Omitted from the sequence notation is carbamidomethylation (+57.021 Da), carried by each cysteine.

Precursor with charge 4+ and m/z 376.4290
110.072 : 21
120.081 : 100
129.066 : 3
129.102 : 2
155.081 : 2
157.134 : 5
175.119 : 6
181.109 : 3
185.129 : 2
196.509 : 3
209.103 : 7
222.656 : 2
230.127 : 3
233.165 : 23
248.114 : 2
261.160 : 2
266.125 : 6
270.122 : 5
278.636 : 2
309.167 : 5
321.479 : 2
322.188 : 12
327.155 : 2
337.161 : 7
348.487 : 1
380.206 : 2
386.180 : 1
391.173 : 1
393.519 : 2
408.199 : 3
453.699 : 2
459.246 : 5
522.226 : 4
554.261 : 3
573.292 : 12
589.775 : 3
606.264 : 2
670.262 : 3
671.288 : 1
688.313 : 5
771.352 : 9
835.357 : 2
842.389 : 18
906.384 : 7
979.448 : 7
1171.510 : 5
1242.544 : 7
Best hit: FLAGAHAM(ox)DNHFR (0.99)
Molecular formula: C66H95N21O18S
Intensity explained: 88%
Backbone bonds with an ion: 10 of 12
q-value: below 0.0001
Source protein: Glucose-6-phosphate isomerase (SMACR_00816, A0A8S9A3C7)
Protein positions: 308-320
Neutral mass: 1501.687 Da
Residues whose order the peaks leave open: F1-L2, G4-A5
Fragment ions:
imm(F) 120.08
a2 233.17
imm(H) 110.07
y7-CH4SO 842.39
y2 322.19
y4 573.29
y6-CH4SO 771.35
int AH 209.10
int AGAH 337.16
y11 1242.54
y8-CH4SO 979.45
y7 906.38
int GAH 266.13
y1 175.12
y3 459.25
y10 1171.51
y5 688.31
int LA-CO 157.13
y8 2+ 522.23
y3 2+ 230.13
int AG 129.07
int AH-CO 181.11
b8 2+ 408.20
y4-NH3 2+ 278.64
y6 835.36
b2 261.16
y7 2+ 453.70
int LA 185.13
y10 3+ 391.17
y5-NH3 671.29
y8 3+ 348.49

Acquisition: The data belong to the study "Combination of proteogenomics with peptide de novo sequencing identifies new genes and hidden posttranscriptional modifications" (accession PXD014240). Organism of origin: Sordaria macrospora. enzyme=trypsin.